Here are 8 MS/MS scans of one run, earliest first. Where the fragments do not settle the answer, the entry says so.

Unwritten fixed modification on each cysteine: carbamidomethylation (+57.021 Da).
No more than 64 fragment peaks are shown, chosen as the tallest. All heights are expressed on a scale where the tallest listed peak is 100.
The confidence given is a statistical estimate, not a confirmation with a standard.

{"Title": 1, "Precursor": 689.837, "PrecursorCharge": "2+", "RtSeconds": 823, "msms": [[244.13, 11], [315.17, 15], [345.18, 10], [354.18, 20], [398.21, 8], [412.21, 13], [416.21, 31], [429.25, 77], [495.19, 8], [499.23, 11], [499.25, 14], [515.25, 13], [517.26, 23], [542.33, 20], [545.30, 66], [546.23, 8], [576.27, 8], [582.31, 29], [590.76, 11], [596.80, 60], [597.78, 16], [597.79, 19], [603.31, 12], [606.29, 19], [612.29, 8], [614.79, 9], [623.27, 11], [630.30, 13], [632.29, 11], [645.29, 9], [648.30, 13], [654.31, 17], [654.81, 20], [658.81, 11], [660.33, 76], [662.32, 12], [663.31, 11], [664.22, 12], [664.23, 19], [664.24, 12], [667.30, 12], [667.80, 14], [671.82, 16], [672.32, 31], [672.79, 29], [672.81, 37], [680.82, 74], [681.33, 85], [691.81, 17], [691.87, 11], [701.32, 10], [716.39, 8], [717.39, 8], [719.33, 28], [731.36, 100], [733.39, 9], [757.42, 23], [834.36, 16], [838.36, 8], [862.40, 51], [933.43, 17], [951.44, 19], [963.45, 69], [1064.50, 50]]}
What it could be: no confident match

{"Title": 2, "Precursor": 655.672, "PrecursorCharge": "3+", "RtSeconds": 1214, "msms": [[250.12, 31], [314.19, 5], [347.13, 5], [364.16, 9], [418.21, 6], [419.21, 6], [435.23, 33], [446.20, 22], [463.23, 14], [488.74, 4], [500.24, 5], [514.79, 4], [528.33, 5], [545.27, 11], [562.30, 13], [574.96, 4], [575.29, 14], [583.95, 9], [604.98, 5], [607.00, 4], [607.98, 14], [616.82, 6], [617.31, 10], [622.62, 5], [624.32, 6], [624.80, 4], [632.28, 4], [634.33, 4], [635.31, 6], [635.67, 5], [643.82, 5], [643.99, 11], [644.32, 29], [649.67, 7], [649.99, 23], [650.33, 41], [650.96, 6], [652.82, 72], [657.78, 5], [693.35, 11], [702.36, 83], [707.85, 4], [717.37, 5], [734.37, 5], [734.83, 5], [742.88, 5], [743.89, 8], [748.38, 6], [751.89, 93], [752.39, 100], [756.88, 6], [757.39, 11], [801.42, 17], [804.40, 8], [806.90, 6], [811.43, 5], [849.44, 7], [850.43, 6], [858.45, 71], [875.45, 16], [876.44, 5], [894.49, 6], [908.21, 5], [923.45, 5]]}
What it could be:
#1 FEIKKDDINQLM(ox)NNVK (0.30)
#2 IYPFNPNFITDFKGYK as its M+1 isotope (0.05)
More than one sequence is compatible with the scan.
Ions assigned for the leading candidate: 488.74: y8(2+), 649.67: precursor-H2O(3+), 649.99: precursor-NH3(3+), 650.33: precursor-NH3(3+) iso1, 717.37: y6-NH3, 734.37: y6, 858.45: b7-H2O, 876.44: b7

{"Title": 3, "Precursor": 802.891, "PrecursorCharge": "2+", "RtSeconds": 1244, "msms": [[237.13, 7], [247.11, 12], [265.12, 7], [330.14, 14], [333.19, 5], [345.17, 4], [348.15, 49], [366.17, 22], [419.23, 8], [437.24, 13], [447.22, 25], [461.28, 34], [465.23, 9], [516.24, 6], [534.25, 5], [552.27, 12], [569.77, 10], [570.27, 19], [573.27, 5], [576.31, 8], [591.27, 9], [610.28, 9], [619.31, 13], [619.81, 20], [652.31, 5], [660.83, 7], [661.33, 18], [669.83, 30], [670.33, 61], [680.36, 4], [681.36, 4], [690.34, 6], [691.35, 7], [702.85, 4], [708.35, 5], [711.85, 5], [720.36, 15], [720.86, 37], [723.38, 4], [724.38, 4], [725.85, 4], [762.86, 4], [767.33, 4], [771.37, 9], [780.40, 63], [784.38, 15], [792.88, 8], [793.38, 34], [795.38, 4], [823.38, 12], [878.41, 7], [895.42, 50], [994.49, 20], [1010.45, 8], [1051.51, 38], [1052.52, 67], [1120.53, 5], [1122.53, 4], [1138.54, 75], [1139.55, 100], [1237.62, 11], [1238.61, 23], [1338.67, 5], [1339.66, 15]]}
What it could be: no reliable match
Several fragments fit a peptide of similar m/z: YTTVSGVDGFDGTRK (2+), giving 265.12: b2, 366.17: b3, 461.28: y4, 465.23: b4, 552.27: b5, 576.31: y5, 708.35: b7, 723.38: y6, 780.40: y7, 823.38: b8, 895.42: y8, 994.49: y9, 1051.51: y10, 1138.54: y11, 1237.62: y12, 1338.67: y13

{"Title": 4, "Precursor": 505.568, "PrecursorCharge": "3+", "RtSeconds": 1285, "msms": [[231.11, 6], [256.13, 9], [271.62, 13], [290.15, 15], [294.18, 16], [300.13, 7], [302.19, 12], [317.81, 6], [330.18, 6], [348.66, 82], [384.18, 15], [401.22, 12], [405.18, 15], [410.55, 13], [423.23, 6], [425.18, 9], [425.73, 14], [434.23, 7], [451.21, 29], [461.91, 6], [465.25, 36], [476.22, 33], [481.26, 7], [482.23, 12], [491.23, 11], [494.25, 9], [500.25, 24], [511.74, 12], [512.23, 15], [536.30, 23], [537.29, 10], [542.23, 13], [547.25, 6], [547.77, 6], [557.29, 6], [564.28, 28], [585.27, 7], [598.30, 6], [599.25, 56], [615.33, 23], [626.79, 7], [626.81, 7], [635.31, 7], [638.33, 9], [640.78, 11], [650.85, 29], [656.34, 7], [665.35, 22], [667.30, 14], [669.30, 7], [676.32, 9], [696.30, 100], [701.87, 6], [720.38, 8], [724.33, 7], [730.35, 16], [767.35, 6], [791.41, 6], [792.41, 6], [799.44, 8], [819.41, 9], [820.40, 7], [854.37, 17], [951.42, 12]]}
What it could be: none found

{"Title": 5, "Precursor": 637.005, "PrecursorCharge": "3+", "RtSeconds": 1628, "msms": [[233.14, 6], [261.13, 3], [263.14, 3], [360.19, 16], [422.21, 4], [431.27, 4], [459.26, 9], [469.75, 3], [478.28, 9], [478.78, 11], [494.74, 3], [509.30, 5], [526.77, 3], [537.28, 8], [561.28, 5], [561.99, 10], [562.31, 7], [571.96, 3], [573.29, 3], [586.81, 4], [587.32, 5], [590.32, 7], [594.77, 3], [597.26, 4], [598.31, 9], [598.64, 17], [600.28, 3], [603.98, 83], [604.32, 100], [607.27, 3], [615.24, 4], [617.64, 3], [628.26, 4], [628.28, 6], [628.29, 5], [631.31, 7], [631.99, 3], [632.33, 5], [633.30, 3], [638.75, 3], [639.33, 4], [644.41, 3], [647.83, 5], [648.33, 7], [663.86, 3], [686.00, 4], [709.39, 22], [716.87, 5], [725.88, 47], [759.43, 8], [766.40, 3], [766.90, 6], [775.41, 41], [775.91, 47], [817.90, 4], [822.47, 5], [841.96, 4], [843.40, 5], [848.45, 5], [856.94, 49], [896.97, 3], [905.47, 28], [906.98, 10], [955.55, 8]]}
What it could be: unassigned

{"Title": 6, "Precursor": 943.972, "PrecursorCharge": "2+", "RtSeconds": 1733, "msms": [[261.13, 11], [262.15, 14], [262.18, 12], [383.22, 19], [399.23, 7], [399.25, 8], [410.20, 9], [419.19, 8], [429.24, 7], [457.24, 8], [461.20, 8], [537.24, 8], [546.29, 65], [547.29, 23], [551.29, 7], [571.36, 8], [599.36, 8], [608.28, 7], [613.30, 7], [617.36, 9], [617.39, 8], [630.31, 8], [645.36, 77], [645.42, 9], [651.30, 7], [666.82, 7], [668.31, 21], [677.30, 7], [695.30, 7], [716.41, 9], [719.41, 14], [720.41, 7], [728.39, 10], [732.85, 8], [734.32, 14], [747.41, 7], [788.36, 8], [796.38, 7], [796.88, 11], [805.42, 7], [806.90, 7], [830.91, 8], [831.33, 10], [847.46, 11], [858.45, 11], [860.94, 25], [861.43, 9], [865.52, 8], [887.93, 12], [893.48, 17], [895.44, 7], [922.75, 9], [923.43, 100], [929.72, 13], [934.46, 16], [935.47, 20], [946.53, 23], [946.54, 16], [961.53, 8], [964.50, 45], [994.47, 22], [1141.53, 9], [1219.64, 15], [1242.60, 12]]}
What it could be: none found

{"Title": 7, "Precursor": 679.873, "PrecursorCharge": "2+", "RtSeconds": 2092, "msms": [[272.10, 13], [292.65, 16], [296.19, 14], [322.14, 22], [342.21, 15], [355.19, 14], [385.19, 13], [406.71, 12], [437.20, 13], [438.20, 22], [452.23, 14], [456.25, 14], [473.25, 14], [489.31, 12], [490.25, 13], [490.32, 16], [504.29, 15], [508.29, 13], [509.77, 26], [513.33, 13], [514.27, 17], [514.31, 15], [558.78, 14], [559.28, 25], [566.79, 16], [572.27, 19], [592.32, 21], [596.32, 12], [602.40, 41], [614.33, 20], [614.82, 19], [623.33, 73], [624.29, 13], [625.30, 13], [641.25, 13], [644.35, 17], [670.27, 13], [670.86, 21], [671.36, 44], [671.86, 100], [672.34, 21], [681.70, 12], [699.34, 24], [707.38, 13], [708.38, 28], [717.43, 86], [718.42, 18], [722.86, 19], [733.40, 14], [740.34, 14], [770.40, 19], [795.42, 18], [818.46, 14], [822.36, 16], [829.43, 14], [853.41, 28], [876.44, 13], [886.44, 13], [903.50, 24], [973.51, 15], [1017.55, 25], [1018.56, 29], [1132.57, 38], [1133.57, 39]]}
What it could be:
#1 ILDNQTKNKER (0.45)
Ions assigned: 342.21: b3, 456.25: b4, 566.79: y9(2+), 614.33: y10-H2O(2+), 614.82: y10-NH3(2+), 623.33: y10(2+), 671.36: precursor-NH3(2+), 903.50: y7, 1017.55: y8, 1018.56: y8 iso1, 1132.57: y9, 1133.57: y9 iso1

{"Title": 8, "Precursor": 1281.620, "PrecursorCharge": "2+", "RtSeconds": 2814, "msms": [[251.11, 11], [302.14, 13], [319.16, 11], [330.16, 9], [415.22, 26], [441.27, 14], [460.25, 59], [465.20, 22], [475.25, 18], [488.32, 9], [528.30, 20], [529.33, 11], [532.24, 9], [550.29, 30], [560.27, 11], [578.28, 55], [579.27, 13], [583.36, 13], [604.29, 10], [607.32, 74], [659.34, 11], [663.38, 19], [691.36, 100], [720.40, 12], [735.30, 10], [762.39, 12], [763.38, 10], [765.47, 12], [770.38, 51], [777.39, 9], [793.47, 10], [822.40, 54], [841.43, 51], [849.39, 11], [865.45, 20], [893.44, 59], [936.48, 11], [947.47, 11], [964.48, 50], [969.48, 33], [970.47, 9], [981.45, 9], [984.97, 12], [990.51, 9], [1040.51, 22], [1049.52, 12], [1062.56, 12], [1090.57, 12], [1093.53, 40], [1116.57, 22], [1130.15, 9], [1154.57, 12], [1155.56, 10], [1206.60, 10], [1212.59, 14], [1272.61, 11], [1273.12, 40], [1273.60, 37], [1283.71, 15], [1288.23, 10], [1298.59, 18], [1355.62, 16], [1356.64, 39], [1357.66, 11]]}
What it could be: unidentified
Several fragments fit a peptide of similar m/z: YSDVLLMAAELGSGNAQAYFDAVR (2+), giving 460.25: y4, 578.28: b5, 607.32: y5, 691.36: b6, 770.38: y6, 822.40: b7, 893.44: b8, 964.48: b9, 969.48: y8, 1040.51: y9, 1093.53: b10, 1206.60: b11

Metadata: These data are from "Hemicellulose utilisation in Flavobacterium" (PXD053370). The sample originates from Flavobacterium sp. F52. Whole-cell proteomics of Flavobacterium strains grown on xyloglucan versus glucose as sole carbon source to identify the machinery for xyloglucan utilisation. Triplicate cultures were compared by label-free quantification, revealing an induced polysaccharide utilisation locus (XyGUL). Sample details: strain: DSM2064 (UW101); material: whole cells; medium: minimal A medium with xyloglucan. Protein cleavage by trypsin. Data acquired on Orbitrap Fusion.